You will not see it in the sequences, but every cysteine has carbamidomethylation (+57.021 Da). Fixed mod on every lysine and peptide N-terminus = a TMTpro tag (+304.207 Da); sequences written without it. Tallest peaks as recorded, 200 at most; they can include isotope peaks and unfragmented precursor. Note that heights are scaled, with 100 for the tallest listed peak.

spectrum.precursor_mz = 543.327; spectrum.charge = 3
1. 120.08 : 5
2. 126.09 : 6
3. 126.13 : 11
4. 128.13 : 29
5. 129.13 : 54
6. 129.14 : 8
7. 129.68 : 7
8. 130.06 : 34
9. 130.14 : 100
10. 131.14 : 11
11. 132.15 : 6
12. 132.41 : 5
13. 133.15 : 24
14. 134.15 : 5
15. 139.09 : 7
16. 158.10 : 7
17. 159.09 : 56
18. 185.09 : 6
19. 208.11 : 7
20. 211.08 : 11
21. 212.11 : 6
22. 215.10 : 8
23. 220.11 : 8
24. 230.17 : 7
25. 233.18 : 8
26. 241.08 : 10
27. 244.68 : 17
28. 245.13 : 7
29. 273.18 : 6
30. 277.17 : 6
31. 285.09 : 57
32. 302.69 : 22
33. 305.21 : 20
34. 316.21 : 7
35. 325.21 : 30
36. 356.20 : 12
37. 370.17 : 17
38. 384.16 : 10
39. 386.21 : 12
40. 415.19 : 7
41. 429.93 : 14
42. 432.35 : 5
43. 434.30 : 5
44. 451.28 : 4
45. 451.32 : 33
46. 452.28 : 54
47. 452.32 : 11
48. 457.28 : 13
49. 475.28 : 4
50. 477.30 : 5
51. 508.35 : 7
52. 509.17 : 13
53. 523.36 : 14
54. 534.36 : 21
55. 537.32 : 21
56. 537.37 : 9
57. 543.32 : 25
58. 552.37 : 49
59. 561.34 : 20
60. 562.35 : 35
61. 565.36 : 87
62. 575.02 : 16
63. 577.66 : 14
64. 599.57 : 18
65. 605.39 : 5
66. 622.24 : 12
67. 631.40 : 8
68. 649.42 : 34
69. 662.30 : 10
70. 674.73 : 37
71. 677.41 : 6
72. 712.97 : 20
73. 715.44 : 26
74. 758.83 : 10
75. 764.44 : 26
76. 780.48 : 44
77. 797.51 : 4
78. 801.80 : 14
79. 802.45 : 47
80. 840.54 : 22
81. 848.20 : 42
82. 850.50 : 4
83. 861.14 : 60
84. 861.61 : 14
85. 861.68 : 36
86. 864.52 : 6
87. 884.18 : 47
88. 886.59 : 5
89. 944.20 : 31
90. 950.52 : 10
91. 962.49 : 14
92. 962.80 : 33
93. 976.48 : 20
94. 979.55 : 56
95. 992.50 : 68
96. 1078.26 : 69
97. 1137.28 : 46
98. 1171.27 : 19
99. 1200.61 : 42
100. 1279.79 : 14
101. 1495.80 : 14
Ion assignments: 130.14 = reporter, 565.36 = b2, 159.09 = imm. W, 979.55 = b5, 452.28 = b1, 129.13 = reporter, 552.37 = y2, 649.42 = y3, 451.32 = y1, 325.21 = y3++, 128.13 = reporter, 764.44 = y4, 543.32 = p+++, 133.15 = reporter, 537.32 = p-H2O+++, 305.21 = cleaved tag, 131.14 = reporter, 126.13 = reporter, 950.52 = y5, 537.37 = a2, 631.40 = y3-H2O, 129.14 = reporter, 415.19 = int. LWD, 316.21 = y3-H2O++, 864.52 = b4, 132.15 = reporter, 134.15 = reporter, 120.08 = imm. F
Peptide call: FLLWDPTK (confidence 99%)
Chemical formula: C67[13C]14H124N12[15N]4O18
Share of listed intensity explained: 37%
Cleavages seen: 7 of 7
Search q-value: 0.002
Taxon: Homo sapiens
Cleavage: one end was not made by the enzyme
Order not shown by the fragments: none

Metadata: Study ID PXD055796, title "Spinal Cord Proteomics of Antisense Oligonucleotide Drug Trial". In terms of species, the sample is from Homo sapiens. Cleaved with trypsin. These are HCD spectra acquired on Orbitrap Astral.